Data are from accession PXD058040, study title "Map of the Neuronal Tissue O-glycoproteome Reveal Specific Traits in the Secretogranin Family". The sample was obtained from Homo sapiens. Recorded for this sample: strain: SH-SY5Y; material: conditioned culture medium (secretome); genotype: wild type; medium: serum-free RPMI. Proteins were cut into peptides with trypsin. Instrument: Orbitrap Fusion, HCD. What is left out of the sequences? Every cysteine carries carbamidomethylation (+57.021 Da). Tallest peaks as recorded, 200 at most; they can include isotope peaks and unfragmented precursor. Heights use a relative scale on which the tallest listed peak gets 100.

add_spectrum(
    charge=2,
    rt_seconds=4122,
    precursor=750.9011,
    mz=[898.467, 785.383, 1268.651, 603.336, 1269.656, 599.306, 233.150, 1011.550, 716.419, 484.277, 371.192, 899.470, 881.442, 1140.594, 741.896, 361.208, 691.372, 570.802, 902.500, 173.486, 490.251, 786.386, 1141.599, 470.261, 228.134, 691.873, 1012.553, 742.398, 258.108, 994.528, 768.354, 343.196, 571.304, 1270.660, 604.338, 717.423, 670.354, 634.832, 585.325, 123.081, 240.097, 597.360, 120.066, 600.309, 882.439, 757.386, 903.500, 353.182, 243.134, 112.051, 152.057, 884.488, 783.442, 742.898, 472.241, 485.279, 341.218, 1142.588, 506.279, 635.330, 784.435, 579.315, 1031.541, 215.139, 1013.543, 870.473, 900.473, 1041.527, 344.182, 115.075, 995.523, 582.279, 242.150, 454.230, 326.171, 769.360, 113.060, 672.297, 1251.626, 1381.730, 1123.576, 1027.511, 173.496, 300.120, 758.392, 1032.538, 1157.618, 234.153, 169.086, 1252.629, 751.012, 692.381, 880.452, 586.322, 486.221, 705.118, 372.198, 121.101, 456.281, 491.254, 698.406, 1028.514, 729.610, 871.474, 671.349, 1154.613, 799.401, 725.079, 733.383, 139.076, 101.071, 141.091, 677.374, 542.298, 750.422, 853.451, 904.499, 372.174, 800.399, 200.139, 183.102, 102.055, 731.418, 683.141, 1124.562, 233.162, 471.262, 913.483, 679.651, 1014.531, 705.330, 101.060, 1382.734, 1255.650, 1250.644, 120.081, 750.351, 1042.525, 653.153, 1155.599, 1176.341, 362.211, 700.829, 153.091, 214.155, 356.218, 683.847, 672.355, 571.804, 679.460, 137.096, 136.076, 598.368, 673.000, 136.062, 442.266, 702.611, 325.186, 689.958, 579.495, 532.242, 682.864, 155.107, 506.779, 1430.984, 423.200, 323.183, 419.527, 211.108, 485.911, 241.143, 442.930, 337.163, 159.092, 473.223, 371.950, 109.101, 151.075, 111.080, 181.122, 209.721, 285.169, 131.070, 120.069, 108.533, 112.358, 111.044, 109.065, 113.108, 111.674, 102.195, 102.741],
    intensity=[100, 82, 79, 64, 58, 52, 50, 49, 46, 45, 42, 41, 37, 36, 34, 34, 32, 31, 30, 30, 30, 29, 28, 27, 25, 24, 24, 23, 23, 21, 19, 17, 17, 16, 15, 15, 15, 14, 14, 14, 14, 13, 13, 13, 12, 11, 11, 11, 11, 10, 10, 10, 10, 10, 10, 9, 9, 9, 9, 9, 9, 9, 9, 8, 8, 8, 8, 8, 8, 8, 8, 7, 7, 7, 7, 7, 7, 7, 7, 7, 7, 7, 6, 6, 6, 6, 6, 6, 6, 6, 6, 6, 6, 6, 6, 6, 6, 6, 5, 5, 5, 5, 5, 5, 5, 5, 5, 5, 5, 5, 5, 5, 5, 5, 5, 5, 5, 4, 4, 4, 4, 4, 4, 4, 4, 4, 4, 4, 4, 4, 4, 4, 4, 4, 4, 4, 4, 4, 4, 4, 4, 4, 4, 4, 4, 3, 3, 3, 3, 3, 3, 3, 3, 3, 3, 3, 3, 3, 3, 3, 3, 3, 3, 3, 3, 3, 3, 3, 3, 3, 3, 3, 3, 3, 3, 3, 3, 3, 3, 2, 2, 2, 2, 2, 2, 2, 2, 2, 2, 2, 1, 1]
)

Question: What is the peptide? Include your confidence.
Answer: LNLEEWILEQLT
Confidence: near certain, 99%
Also possible: none found

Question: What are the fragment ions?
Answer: 101.071: Imm-Q | 102.055: y1-H2O+ | 120.066: y1+ | 159.092: Imm-W | 200.139: a2+ | 211.108: b2-NH3+ | 214.155: QL-CO internal | 215.139: y2-H2O+ | 228.134: b2+ | 233.150: y2+ | 234.153: y2+ iso1 | 240.097: EQ-H2O internal | 242.150: QL internal | 243.134: LE internal | 258.108: EQ internal | 341.218: b3+ | 343.196: y3-H2O+ | 344.182: y3-NH3+ | 353.182: LEQ-H2O internal | 356.218: ILE internal | 361.208: y3+ | 362.211: y3+ iso1 | 371.192: LEQ internal | 372.174: LEE internal | 372.198: LEQ internal iso1 | 442.266: a4+ | 470.261: b4+ | 471.262: b4+ iso1 | 472.241: y4-H2O+ | 473.223: y4-NH3+ | 484.277: ILEQ internal | 485.279: ILEQ internal iso1 | 486.221: NLEE internal | 490.251: y4+ | 491.254: y4+ iso1 | 542.298: EWIL internal | 582.279: b5-NH3+ | 585.325: y5-H2O+ | 599.306: b5+ | 600.309: b5+ iso1 | 603.336: y5+ | 604.338: y5+ iso1 | 698.406: y6-H2O+ | 716.419: y6+ | 717.423: y6+ iso1 | 741.896: p-H2O++ | 742.398: p-H2O++ iso1 | 742.898: p-H2O++ iso2 | 757.386: a6+ | 758.392: a6+ iso1 | 768.354: b6-NH3+ | 769.360: b6-NH3+ iso1 | 785.383: b6+ | 786.386: b6+ iso1 | 870.473: a7+ | 871.474: a7+ iso1 | 880.452: b7-H2O+ | 881.442: b7-NH3+ | 882.439: b7-NH3+ iso1 | 884.488: y7-H2O+ | 898.467: b7+ | 899.470: b7+ iso1 | 900.473: b7+ iso2 | 902.500: y7+ | 903.500: y7+ iso1 | 904.499: y7+ iso2 | 994.528: b8-NH3+ | 995.523: b8-NH3+ iso1 | 1011.550: b8+ | 1012.553: b8+ iso1 | 1031.541: y8+ | 1032.538: y8+ iso1 | 1123.576: b9-NH3+ | 1140.594: b9+ | 1141.599: b9+ iso1 | 1250.644: b10-H2O+ | 1251.626: b10-NH3+ | 1252.629: b10-NH3+ iso1 | 1255.650: y10-H2O+ | 1268.651: b10+ | 1269.656: b10+ iso1 | 1270.660: b10+ iso2 | 1381.730: b11+ | 1382.734: b11+ iso1